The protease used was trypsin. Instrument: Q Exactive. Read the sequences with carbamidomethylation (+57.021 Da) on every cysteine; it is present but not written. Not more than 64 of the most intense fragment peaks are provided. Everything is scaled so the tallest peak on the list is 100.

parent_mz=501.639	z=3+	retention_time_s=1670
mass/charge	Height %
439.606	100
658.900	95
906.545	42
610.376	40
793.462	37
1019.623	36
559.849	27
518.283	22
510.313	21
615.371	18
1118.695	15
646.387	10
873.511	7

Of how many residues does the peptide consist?
Residue count: 14.

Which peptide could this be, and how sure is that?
{"SVPTVIIFKGGEKK": "firm"}

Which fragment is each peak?
m/z 510.313: y9^2+
m/z 518.283: y5
m/z 559.849: y10^2+
m/z 610.376: y11^2+
m/z 646.387: y6
m/z 658.900: y12^2+
m/z 793.462: y7
m/z 906.545: y8
m/z 1019.623: y9
m/z 1118.695: y10

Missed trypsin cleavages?
The sequence shows 2: after K9 and K13.

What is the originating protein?
Thioredoxin M4, chloroplastic (At3g15360, Q9SEU6), residues 158 to 171 (other genes whose proteins hold it: 1).